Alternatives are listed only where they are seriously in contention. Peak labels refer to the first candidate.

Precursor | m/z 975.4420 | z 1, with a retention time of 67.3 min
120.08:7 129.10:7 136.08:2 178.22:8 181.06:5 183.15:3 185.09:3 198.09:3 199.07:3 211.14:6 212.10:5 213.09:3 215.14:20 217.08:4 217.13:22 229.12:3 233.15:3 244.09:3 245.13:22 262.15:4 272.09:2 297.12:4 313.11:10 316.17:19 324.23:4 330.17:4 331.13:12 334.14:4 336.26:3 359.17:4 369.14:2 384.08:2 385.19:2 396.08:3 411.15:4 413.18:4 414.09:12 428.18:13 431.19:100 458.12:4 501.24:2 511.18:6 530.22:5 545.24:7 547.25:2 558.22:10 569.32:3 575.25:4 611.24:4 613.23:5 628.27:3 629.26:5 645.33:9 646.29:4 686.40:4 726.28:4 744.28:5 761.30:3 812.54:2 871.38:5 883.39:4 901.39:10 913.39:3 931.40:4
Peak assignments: y2+ (215.14), y3+ (330.17), y6+ (645.33), b2+ (217.08), b3+ (331.13), b4+ (428.18), b5+ (575.25), b6+ (646.29), b7+ (761.30), b4-NH3+ (411.15), b5-NH3+ (558.22), b6-H2O+ (628.27), b6-NH3+ (629.26), b7-NH3+ (744.28), a5+ (547.25), internal PFA (316.17), internal FAD (334.14), internal NPF (359.17), internal PFAD (431.19), imm. F (120.08)
Possible identities:
1) DTNPFADPV | confident, 99%
PTMs: none
Elemental formula: C43H62N10O16
Calculated mass: 974.4345 Da
Precursor error: +0.2 ppm
Backbone bonds with an ion: 6 of 8
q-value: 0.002
Source protein: Secretory carrier-associated membrane protein 2 (SCAMP2, O15127)
Location: 5-13
Observed mass: 974.435 Da
Stretches of unproven order: D1-T2, P8-V9

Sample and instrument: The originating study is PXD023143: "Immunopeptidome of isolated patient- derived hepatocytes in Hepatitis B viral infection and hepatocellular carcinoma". The sample is from Homo sapiens. Sample conditions: extract: HLA-I bound peptides (immunoprecipitation). Undigested sample; no protease applied. Spectra were acquired by HCD fragmentation; the instrument was Orbitrap Fusion Lumos.